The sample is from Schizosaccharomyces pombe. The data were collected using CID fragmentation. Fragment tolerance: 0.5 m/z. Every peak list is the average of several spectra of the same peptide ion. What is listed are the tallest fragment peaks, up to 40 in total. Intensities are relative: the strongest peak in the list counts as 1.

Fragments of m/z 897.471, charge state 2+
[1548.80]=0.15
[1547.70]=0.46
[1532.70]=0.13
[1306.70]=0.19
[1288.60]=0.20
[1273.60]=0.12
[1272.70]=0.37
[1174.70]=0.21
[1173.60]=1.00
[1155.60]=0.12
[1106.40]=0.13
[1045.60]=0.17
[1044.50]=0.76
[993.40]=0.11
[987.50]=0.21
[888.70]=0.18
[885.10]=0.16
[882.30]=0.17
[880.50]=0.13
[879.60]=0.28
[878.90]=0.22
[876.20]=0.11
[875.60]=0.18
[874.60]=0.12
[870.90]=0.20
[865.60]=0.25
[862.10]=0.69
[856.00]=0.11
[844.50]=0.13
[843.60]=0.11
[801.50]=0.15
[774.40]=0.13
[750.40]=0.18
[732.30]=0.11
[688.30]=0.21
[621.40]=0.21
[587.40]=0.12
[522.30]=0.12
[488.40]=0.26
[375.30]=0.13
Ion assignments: y3 (375.30), y4 (488.40), y5 (587.40), y6 (688.30), y7 (801.50), y9 (987.50), y10 (1044.50), y11 (1173.60), y12 (1272.70), y14 (1547.70), y14^2+ (774.40), b4 (522.30), b5 (621.40), b6 (750.40), b9 (993.40), b10 (1106.40), b12 (1306.70), b14 (1532.70), y11-H2O (1155.60), b6-H2O (732.30), b12-H2O (1288.60), precursor-H2O^2+ (888.70), y10 iso1 (1045.60), y11 iso1 (1174.70), y12 iso1 (1273.60), y14 iso1 (1548.80)
Proposed sequence: VM(+15.99)FQVEGGELTVLLDK
Confidence: 99%
Alternative assignments: none
Cleavages seen: 11 of 15; Protein match: Maintenance of telomere capping protein 1 (SPCC1322.09, O94548); Protein positions: 242-257; Order taken from the database: V1-M2, F3-Q4, G8-E9, D15-K16